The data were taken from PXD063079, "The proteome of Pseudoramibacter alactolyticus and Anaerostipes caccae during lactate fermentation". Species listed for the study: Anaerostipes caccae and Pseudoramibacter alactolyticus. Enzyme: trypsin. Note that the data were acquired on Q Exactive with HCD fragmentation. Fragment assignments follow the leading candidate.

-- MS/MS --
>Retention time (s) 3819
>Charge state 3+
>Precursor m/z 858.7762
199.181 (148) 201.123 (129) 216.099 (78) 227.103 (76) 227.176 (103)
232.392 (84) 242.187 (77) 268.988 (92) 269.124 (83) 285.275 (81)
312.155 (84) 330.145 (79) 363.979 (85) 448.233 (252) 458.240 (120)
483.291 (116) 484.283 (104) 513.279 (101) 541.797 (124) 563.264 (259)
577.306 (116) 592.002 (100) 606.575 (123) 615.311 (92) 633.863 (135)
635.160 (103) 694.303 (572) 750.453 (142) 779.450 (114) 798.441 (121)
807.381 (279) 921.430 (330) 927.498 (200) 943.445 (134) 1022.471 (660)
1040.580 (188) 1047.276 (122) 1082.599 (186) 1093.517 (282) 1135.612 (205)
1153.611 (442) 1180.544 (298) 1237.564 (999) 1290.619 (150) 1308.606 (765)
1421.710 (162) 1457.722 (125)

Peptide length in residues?
The peptide has 26 residues.

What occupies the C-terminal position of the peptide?
It is arginine (R).

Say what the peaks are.
448.233 y3 +C(cam)LR, 563.264 y4 +D, 694.303 y5 +M, 807.381 y6 +L, 921.430 y7 +N, 1022.471 y8 +T, 1093.517 y9 +A, 1180.544 y10 +S, 1237.564 y11 +G, 1308.606 y12 +A, 1421.710 y13 +I, 483.291 b5, 1082.599 b12, 1153.611 b13 +A, 750.453 b8-H2O, 1135.612 b13-H2O, 216.099 int TN

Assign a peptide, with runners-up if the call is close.
VVGNLATLAEGGAIAGSATNLMDC(cam)LR
Estimated confidence: very high
Alternative assignments: none found